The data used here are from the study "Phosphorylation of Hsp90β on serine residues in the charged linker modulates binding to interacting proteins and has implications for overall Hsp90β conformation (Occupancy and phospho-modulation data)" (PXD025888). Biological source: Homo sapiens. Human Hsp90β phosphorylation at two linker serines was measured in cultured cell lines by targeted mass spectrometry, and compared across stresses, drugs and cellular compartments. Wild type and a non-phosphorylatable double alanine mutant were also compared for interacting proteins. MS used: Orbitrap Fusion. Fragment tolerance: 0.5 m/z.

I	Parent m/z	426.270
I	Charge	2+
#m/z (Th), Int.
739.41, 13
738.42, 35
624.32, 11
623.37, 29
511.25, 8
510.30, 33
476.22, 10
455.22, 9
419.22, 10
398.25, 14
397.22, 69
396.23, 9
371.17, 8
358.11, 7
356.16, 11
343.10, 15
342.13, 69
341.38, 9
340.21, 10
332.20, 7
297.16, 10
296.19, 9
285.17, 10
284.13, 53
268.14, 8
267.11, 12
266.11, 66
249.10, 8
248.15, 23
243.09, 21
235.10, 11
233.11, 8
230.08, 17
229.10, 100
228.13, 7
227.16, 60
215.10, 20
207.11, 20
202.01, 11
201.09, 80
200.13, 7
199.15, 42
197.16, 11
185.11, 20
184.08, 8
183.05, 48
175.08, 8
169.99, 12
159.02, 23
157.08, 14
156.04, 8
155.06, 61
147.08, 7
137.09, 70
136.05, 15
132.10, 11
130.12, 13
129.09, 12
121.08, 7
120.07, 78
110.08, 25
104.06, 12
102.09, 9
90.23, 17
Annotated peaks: y1 at 155.06; y2 at 284.13; y3 at 397.22; y4 at 510.30; y5 at 623.37; y6 at 738.42; b2 at 229.10; b3 at 342.13; b4 at 455.22; y1-H2O at 137.09; a2 at 201.09; y3 isotope at 398.25; y4 isotope at 511.25; y5 isotope at 624.32; y6 isotope at 739.41
ID: IDILIEK(+8.01), 75%; alternatively LDLLLEK(+8.01), 25%
I/L variants: identical fragment masses.
Precursor neutral mass: 850.525 Da